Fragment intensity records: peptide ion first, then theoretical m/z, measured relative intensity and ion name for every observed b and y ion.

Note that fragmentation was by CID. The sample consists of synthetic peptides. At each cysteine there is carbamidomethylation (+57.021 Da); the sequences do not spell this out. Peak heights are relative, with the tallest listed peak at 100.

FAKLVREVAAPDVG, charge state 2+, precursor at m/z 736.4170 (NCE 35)
- 347.2078	1 <b3>
- 387.1874	40 <y4>
- 457.2405	1 <y9 2+>
- 458.2245	16 <y5>
- 460.2918	5 <b4>
- 507.8084	2 <b9 2+>
- 529.2617	8 <y6>
- 543.3269	11 <b10 2+>
- 559.3602	5 <b5>
- 591.8533	4 <b11 2+>
- 627.3643	11 <y12 2+>
- 628.3301	6 <y7>
- 649.3668	34 <b12 2+>
- 698.9010	66 <b13 2+>
- 715.4614	9 <b6>
- 757.3727	2 <y8>
- 844.5040	3 <b7>
- 913.4738	6 <y9>
- 943.5724	20 <b8>
- 1012.5422	6 <y10>
- 1014.6095	36 <b9>
- 1085.6466	100 <b10>
- 1125.6262	5 <y11>
- 1297.7263	2 <b12>

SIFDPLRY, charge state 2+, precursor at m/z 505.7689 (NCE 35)
- 182.0812	4 <y1>
- 201.1234	28 <b2>
- 274.6632	3 <y4 2+>
- 338.1823	3 <y2>
- 348.1918	9 <b3>
- 405.7109	22 <y6 2+>
- 415.2320	9 <b7 2+>
- 451.2664	2 <y3>
- 462.2529	2 <y7 2+>
- 463.2187	13 <b4>
- 548.3191	25 <y4>
- 663.3461	21 <y5>
- 673.3555	2 <b6>
- 810.4145	100 <y6>
- 829.4567	8 <b7>

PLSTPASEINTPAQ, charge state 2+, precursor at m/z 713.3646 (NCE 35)
- 218.1135	1 <y2>
- 298.1761	3 <b3>
- 315.1663	41 <y3>
- 399.2238	15 <b4>
- 416.2140	14 <y4>
- 530.2569	18 <y5>
- 567.3137	8 <b6>
- 643.3409	100 <y6>
- 654.3457	7 <b7>
- 772.3835	12 <y7>
- 783.3883	90 <b8>
- 859.4156	8 <y8>
- 896.4724	31 <b9>
- 1010.5153	20 <b10>
- 1027.5055	34 <y10>
- 1111.5630	60 <b11>
- 1128.5531	4 <y11>
- 1279.6528	12 <b13>

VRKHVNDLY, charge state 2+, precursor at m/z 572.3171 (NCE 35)
- 182.0812	1 <y1>
- 256.1768	2 <b2>
- 295.1652	5 <y2>
- 367.7246	7 <b6 2+>
- 384.2718	18 <b3>
- 410.1922	2 <y3>
- 425.2381	32 <b7 2+>
- 481.7802	100 <b8 2+>
- 521.3307	9 <b4>
- 522.7829	37 <y8 2+>
- 524.2351	2 <y4>
- 620.3991	12 <b5>
- 734.4420	4 <b6>
- 760.3624	11 <y6>
- 849.4689	9 <b7>
- 888.4574	2 <y7>
- 962.5530	2 <b8>

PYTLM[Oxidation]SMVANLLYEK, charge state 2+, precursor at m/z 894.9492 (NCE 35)
- 261.1234	6 <b2>
- 276.1554	4 <y2>
- 362.1711	19 <b3>
- 425.7371	2 <y7 2+>
- 439.2187	38 <y3>
- 475.2551	9 <b4>
- 540.7916	8 <y9 2+>
- 552.3028	28 <y4>
- 584.3076	3 <y10 2+>
- 622.2905	15 <b5>
- 657.8253	10 <y11 2+>
- 665.3868	21 <y5>
- 709.3225	9 <b6>
- 714.3673	10 <y12 2+>
- 764.8911	18 <y13 2+>
- 779.4298	52 <y6>
- 840.3630	16 <b7>
- 846.4228	10 <y14 2+>
- 850.4669	92 <y7>
- 939.4315	24 <b8>
- 949.5353	70 <y8>
- 1010.4686	16 <b9>
- 1080.5758	41 <y9>
- 1124.5115	13 <b10>
- 1167.6078	100 <y10>
- 1237.5956	22 <b11>
- 1314.6432	58 <y11>
- 1350.6796	16 <b12>
- 1427.7273	24 <y12>
- 1513.7429	7 <b13>
- 1528.7750	40 <y13>
- 1642.7855	6 <b14>

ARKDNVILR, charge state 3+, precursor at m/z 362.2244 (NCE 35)
- 175.1190	69 <y1>
- 178.6239	26 <b3 2+>
- 201.1472	11 <y3 2+>
- 228.1455	8 <b2>
- 236.1373	2 <b4 2+>
- 250.6814	2 <y4 2+>
- 288.2030	66 <y2>
- 293.1588	2 <b5 2+>
- 307.7029	4 <y5 2+>
- 342.6930	92 <b6 2+>
- 356.2405	100 <b3>
- 399.2350	87 <b7 2+>
- 401.2871	81 <y3>
- 429.2638	12 <y7 2+>
- 455.7771	99 <b8 2+>
- 471.2674	2 <b4>
- 500.3555	5 <y4>
- 585.3104	2 <b5>
- 684.3787	2 <b6>
- 797.4628	2 <b7>

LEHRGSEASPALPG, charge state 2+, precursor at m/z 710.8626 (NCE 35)
- 454.2660	3 <y5>
- 568.2782	16 <b11 2+>
- 589.7993	2 <y12 2+>
- 624.8202	100 <b12 2+>
- 673.3466	3 <b13 2+>
- 880.4272	3 <b8>
- 967.4592	6 <b9>
- 1135.5491	3 <b11>
- 1248.6332	25 <b12>

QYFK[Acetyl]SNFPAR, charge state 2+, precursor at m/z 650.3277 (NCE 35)
- 246.1561	5 <y2>
- 292.1292	6 <b2>
- 302.6637	4 <y5 2+>
- 343.2088	100 <y3>
- 346.1797	2 <y6 2+>
- 348.6712	5 <b5 2+>
- 405.6927	1 <b6 2+>
- 431.2325	17 <y7 2+>
- 439.1976	32 <b3>
- 479.2269	2 <b7 2+>
- 490.2773	40 <y4>
- 504.7667	48 <y8 2+>
- 527.7533	5 <b8 2+>
- 563.2719	3 <b9 2+>
- 586.2984	30 <y9 2+>
- 604.3202	37 <y5>
- 609.3031	16 <b4>
- 691.3522	89 <y6>
- 696.3351	7 <b5>
- 810.3781	3 <b6>
- 861.4577	23 <y7>
- 957.4465	14 <b7>
- 1008.5261	29 <y8>
- 1054.4993	3 <b8>
- 1125.5364	7 <b9>
- 1171.5895	11 <y9>

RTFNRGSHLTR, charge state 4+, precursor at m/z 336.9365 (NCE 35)
- 175.1190	9 <y1>
- 195.1290	11 <y3 2+>
- 258.1561	9 <b2>
- 263.6584	7 <y4 2+>
- 276.1666	68 <y2>
- 307.1745	4 <y5 2+>
- 314.1739	14 <y8 3+>
- 319.4985	52 <b8 3+>
- 357.1932	4 <b9 3+>
- 363.1967	5 <y9 3+>
- 366.6986	4 <b6 2+>
- 389.2507	57 <y3>
- 390.8757	7 <b10 3+>
- 396.8793	9 <y10 3+>
- 405.2245	7 <b3>
- 410.2146	38 <b7 2+>
- 470.7572	5 <y8 2+>
- 478.7441	100 <b8 2+>
- 535.2861	2 <b9 2+>
- 544.2914	4 <y9 2+>
- 594.8152	5 <y10 2+>

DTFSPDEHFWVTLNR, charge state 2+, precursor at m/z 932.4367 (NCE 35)
- 289.1619	4 <y2>
- 364.1503	2 <b3>
- 402.2459	9 <y3>
- 451.1823	8 <b4>
- 503.2936	52 <y4>
- 536.7880	5 <y8 2+>
- 538.7196	1 <b9 2+>
- 548.2351	2 <b5>
- 601.3093	9 <y9 2+>
- 602.3621	40 <y5>
- 658.8228	5 <y10 2+>
- 663.2620	3 <b6>
- 681.2935	2 <b11 2+>
- 707.3491	100 <y11 2+>
- 731.8173	2 <b12 2+>
- 750.8651	63 <y12 2+>
- 788.4413	62 <y6>
- 792.3046	5 <b7>
- 824.3994	31 <y13 2+>
- 845.3808	2 <b14 2+>
- 874.9232	89 <y14 2+>
- 935.5098	7 <y7>
- 1072.5687	36 <y8>
- 1076.4320	27 <b9>
- 1201.6113	24 <y9>
- 1262.5112	16 <b10>
- 1316.6382	6 <y10>
- 1361.5797	30 <b11>
- 1413.6909	38 <y11>
- 1462.6273	3 <b12>
- 1500.7230	7 <y12>
- 1575.7114	3 <b13>
- 1689.7544	3 <b14>

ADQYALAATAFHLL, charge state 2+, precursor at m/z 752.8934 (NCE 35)
- 245.1860	10 <y2>
- 315.1299	4 <b3>
- 382.2449	28 <y3>
- 386.7213	1 <y7 2+>
- 478.1932	9 <b4>
- 478.7818	3 <y9 2+>
- 514.3004	8 <y10 2+>
- 529.3133	60 <y4>
- 549.2303	21 <b5>
- 595.8320	7 <y11 2+>
- 600.3504	96 <y5>
- 630.8040	82 <b12 2+>
- 659.8613	15 <y12 2+>
- 662.3144	50 <b6>
- 687.3461	63 <b13 2+>
- 701.3981	100 <y6>
- 717.3748	13 <y13 2+>
- 733.3515	48 <b7>
- 772.4352	86 <y7>
- 804.3887	62 <b8>
- 843.4723	86 <y8>
- 905.4363	58 <b9>
- 956.5564	50 <y9>
- 976.4734	21 <b10>
- 1027.5935	25 <y10>
- 1123.5419	36 <b11>
- 1190.6569	11 <y11>
- 1260.6007	51 <b12>
- 1373.6848	3 <b13>

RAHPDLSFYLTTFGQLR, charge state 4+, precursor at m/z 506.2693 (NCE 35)
- 175.1190	3 <y1>
- 289.1457	6 <b5 2+>
- 310.6794	9 <y5 2+>
- 361.2032	12 <y6 2+>
- 365.2044	9 <b3>
- 400.8769	12 <b10 3+>
- 411.7271	12 <y7 2+>
- 416.2616	9 <y3>
- 434.5594	9 <b11 3+>
- 462.2572	100 <b4>
- 468.2691	9 <y8 2+>
- 473.2831	47 <y4>
- 517.2648	6 <b13 3+>
- 536.2719	6 <b14 3+>
- 544.2696	24 <b9 2+>
- 600.8116	32 <b10 2+>
- 616.6528	6 <b16 3+>
- 620.3515	32 <y5>
- 622.6563	3 <y16 3+>
- 623.3350	3 <y10 2+>
- 651.3355	18 <b11 2+>
- 701.8593	9 <b12 2+>
- 721.3992	9 <y6>
- 822.4468	3 <y7>